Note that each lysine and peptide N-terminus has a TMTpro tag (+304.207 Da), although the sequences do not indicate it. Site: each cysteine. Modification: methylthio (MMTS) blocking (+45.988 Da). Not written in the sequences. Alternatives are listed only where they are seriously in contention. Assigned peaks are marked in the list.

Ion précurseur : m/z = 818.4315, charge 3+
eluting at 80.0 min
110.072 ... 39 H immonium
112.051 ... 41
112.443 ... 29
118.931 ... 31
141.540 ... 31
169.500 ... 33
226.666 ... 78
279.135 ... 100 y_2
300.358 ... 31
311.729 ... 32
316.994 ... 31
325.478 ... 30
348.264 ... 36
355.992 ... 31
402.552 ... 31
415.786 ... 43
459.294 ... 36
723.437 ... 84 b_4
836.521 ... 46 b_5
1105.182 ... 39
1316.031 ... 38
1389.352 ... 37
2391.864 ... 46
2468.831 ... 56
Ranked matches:
#1 ALYAIPGLDYVSHEDILPY | low, 60%
Observed mass: 2452.273 Da

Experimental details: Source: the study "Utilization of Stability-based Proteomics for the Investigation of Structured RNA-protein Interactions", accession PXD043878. The biological source of the sample is Homo sapiens. The sample: strain: LNCaP; material: nuclear lysate. The digesting enzyme was trypsin. Fragment spectra were generated by HCD and measured on Orbitrap Exploris 480.